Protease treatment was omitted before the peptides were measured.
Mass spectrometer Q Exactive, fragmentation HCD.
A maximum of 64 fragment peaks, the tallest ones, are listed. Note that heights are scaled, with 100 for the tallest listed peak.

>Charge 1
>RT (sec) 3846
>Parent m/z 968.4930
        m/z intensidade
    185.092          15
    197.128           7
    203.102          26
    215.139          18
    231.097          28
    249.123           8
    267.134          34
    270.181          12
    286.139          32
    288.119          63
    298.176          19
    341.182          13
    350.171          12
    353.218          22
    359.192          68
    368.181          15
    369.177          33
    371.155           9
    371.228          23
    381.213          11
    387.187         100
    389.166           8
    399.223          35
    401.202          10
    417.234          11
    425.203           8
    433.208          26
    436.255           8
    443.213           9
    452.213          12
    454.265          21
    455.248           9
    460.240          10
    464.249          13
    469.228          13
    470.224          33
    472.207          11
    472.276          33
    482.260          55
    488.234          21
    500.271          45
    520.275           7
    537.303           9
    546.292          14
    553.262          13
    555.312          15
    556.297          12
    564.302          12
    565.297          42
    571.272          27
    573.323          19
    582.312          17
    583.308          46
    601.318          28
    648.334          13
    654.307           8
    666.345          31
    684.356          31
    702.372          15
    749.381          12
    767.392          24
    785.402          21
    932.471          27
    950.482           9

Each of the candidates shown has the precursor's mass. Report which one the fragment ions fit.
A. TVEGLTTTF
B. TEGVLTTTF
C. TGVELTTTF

Answer: B, TEGVLTTTF. b and y ions matched to peaks: 8 for A, 10 for B and 8 for C.

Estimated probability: 99%
Peak assignments:
| m/z | ion |
|---|---|
| 267.134 | y2 |
| 368.181 | y3 |
| 469.228 | y4 |
| 582.312 | y5 |
| 231.097 | b2 |
| 288.119 | b3 |
| 387.187 | b4 |
| 500.271 | b5 |
| 601.318 | b6 |
| 702.372 | b7 |
| 249.123 | y2-H2O |
| 350.171 | y3-H2O |
| 564.302 | y5-H2O |
| 369.177 | b4-H2O |
| 482.260 | b5-H2O |
| 583.308 | b6-H2O |
| 684.356 | b7-H2O |
| 785.402 | b8-H2O |
| 203.102 | a2 |
| 359.192 | a4 |
| 472.276 | a5 |
| 573.323 | a6 |
| 950.482 | p-H2O |
| 197.128 | int(LT-H2O) |
| 215.139 | int(LT) |
| 270.181 | int(GVL) |
| 286.139 | int(EGV) |
| 371.228 | int(GVLT) |
| 399.223 | int(EGVL) |
| 417.234 | int(LTTT) |